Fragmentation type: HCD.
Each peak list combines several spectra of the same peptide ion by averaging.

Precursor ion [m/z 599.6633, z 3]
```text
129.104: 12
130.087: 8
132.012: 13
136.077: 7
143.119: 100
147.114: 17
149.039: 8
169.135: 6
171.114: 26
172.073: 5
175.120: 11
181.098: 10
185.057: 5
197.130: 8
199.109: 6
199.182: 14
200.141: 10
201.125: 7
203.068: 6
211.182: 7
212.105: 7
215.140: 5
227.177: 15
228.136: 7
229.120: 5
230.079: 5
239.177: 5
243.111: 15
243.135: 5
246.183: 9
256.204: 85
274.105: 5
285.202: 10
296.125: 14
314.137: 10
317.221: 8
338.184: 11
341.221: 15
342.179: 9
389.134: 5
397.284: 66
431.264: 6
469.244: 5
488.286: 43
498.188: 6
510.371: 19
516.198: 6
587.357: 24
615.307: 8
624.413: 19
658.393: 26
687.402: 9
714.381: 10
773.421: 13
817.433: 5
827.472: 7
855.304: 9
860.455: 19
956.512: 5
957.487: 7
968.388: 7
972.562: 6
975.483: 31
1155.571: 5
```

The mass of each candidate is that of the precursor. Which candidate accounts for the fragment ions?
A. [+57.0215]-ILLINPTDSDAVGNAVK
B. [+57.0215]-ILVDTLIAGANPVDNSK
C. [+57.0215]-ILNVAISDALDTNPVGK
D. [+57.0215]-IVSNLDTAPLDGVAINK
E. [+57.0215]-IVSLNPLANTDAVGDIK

A - [+57.0215]-ILLINPTDSDAVGNAVK. Match counts for b and y ions: 14 for A, 2 for B, 3 for C, 2 for D and 2 for E.

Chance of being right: 99%
Peaks accounted for:
147.114  y1
246.183  y2
317.221  y3
431.264  y4
488.286  y5
587.357  y6
658.393  y7
773.421  y8
860.455  y9
975.483  y10
171.114  b1
397.284  b3
510.371  b4
624.413  b5
129.104  y1-H2O
130.087  y1-NH3
1155.571  y12-H2O
143.119  a1
256.204  a2
172.073  GN internal
181.098  PT-H2O internal
185.057  DS-H2O internal
199.109  PT internal
199.182  LL-CO internal
200.141  IN-CO internal
203.068  DS internal
212.105  NP internal
227.177  LL internal
228.136  IN internal
243.111  GNA internal
274.105  SDA internal
296.125  PTD-H2O internal
314.137  PTD internal
341.221  LIN internal
342.179  AVGN internal
389.134  DSDA internal
516.198  PTDSD internal